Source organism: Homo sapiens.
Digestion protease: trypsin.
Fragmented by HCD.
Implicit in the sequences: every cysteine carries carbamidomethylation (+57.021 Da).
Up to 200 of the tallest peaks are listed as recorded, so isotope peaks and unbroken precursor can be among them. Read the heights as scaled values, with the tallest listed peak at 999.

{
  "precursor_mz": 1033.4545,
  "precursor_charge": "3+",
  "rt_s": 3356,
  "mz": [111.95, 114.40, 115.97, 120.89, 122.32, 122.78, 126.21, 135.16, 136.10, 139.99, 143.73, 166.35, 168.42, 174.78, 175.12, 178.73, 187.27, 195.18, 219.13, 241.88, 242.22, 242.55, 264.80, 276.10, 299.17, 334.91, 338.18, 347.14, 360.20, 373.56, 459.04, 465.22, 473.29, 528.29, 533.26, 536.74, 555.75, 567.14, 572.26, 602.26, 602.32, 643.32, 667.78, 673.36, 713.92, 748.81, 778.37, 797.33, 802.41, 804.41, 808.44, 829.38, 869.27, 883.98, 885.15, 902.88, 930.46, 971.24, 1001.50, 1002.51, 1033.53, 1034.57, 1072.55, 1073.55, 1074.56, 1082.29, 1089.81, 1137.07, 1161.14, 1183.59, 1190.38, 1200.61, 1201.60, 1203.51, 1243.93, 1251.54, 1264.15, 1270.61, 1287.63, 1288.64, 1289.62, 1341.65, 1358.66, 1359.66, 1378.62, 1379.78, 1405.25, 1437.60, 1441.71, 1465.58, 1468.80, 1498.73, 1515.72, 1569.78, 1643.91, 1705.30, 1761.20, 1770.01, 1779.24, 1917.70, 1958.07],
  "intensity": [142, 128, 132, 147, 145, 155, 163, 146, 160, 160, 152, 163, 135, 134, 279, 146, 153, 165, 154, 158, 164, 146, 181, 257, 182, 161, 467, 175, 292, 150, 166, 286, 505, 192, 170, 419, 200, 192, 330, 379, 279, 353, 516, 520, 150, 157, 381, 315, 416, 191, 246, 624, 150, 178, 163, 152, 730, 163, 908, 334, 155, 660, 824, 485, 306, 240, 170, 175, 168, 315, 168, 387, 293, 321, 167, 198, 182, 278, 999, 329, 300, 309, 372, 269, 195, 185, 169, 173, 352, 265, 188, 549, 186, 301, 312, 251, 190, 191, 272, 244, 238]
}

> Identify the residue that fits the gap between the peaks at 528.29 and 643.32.
Gap 115.03: aspartate (D), residue mass 115.03.

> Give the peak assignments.
175.12 -> y1; 360.20 -> y3; 473.29 -> y4; 602.32 -> y5; 673.36 -> y6; 802.41 -> y7; 930.46 -> y8; 1001.50 -> y9; 1072.55 -> y10; 1200.61 -> y11; 1287.63 -> y12; 1358.66 -> y13; 528.29 -> b4; 643.32 -> b5; 829.38 -> b7; 536.74 -> b9++; 1203.51 -> b10; 602.26 -> b10++; 667.78 -> b11++; 1465.58 -> b12; 797.33 -> b14++; 1270.61 -> y12-NH3; 1341.65 -> y13-NH3; 1441.71 -> y14-CH4SO; 1498.73 -> y15-CH4SO; 1437.60 -> a12; 276.10 -> AGM[Oxidation] internal; 299.17 -> INA internal; 347.14 -> AGM[Oxidation]A internal; 1002.51 -> y9 isotope; 1073.55 -> y10 isotope; 1074.56 -> y10 2nd isotope; 1201.60 -> y11 isotope; 1288.64 -> y12 isotope; 1359.66 -> y13 isotope

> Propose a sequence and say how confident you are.
RKQDDADQDMMMAGM[Oxidation]ASQAAQEAEINAR (prob. 0.95); RKQDDADQDMMM[Oxidation]AGMASQAAQEAEINAR (prob. 0.05)